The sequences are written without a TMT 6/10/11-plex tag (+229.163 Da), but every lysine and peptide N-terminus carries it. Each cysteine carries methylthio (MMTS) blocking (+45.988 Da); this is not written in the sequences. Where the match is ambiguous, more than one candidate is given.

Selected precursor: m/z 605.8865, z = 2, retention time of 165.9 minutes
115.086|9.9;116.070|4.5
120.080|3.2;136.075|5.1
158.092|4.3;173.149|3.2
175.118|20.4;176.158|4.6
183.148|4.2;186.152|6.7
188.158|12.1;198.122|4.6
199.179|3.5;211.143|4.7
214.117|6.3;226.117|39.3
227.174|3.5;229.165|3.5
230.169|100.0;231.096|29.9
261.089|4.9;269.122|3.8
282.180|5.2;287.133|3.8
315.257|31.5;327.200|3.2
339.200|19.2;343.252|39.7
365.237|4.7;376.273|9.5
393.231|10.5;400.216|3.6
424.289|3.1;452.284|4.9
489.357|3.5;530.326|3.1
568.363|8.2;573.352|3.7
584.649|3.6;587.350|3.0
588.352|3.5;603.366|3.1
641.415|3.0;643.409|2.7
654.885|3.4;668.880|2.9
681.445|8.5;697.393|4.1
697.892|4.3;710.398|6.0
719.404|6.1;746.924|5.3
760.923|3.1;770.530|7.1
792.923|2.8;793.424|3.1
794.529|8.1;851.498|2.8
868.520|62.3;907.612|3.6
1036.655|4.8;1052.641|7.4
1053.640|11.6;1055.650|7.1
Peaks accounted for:
175.118	y1
530.326	y4
643.409	y5
868.520	y7
343.252	b1
568.363	b3
681.445	b4
794.529	b5
907.612	b6
1036.655	b7
158.092	y1-NH3
287.133	y2-NH3
400.216	y3-NH3
851.498	y7-NH3
315.257	a1
339.200	int(PQL)
452.284	int(PQLL)
230.169	cleaved tag
Best candidate: IPQLLLER
Estimated confidence: almost certain
Alternatives: nothing close
Formula: C53[13C]4H100N13[15N]O14; Monoisotopic mass: 1209.7648 Da; Stretches of unproven order: P2-Q3

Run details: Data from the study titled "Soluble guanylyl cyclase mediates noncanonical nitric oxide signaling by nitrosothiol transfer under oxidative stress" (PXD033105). Species in the dataset: Mus musculus and Rattus norvegicus. Digested with trypsin. The measurements were made on Q Exactive HF.